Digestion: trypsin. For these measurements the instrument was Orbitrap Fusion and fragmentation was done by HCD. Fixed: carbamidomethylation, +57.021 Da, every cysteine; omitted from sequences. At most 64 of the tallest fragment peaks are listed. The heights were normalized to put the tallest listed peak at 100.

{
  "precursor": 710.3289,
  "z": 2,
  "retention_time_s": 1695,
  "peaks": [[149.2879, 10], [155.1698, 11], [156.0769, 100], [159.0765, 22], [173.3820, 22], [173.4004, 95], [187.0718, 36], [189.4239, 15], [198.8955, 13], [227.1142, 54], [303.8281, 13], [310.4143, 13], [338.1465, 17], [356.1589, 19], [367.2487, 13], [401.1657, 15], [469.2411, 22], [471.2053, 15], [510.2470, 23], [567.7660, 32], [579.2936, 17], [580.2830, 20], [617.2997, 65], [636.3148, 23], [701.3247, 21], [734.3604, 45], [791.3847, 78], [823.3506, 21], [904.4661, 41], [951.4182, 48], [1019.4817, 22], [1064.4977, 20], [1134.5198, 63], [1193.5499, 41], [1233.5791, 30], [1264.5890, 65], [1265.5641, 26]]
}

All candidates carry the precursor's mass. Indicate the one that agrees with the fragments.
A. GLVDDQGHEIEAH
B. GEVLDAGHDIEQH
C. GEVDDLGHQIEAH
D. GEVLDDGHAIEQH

C; GEVDDLGHQIEAH.

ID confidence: firm, 99%
Fragment assignments: 156.0769 [y1], 791.3847 [y7], 617.2997 [y11^2+], 1264.5890 [b12], 1134.5198 [y10], 227.1142 [y2], 951.4182 [b9], 734.3604 [y6], 1193.5499 [b11], 904.4661 [y8], 187.0718 [b2], 567.7660 [y10^2+], 1233.5791 [y11], 510.2470 [y9^2+], 469.2411 [y4], 159.0765 [a2], 1019.4817 [y9], 701.3247 [precursor-H2O^2+], 823.3506 [b8], 1064.4977 [b10], 580.2830 [y5-NH3], 356.1589 [y3], 338.1465 [y3-H2O], 579.2936 [y5-H2O], 401.1657 [b4]